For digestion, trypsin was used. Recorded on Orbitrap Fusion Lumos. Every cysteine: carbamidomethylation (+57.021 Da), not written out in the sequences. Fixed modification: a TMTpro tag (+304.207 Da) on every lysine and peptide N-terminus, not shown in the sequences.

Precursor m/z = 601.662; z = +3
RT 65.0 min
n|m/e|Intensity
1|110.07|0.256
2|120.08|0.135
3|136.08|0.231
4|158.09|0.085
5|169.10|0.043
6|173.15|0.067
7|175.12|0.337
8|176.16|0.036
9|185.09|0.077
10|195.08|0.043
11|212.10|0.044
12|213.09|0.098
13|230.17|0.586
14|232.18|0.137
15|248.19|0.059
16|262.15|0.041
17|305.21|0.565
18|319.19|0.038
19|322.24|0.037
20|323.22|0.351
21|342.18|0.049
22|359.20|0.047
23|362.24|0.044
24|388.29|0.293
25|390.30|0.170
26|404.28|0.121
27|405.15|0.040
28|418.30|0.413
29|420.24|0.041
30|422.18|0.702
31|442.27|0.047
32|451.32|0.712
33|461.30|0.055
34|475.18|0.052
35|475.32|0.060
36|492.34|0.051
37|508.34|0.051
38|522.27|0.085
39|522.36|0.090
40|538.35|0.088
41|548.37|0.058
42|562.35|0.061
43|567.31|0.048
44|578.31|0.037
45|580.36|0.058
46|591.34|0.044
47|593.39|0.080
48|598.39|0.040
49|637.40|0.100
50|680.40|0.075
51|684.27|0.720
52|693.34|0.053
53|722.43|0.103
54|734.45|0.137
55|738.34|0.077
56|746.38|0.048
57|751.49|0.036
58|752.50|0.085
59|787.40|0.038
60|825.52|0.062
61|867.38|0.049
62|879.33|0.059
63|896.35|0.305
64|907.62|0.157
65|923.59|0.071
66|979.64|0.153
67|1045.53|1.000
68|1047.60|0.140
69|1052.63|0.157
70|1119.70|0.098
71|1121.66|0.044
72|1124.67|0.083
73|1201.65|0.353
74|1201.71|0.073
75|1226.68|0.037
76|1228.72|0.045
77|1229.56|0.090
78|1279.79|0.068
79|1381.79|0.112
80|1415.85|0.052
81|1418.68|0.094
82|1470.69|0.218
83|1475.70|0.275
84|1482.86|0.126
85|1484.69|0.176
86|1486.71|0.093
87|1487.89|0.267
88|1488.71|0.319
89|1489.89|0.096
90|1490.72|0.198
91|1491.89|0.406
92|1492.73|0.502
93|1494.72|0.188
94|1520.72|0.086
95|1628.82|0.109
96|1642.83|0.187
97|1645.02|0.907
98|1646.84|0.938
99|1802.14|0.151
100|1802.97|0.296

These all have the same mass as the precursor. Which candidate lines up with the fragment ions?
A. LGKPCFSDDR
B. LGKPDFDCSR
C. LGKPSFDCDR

B
Series b and y, matched ions: 6 for A, 11 for B and 6 for C.

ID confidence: 99%
Peak annotations: 120.08 Imm-F | 158.09 y1-NH3 | 175.12 y1 | 262.15 y2 | 305.21 tag ion | 390.30 a1 | 405.15 y3-NH3 | 418.30 b1 | 422.18 y3 | 475.18 int(PDFD) | 475.32 b2 | 684.27 y5 | 693.34 y9²⁺ | 879.33 y7-NH3 | 896.35 y7 | 907.62 b3 | 1119.70 b5 | 1381.79 b7 | 1802.97 p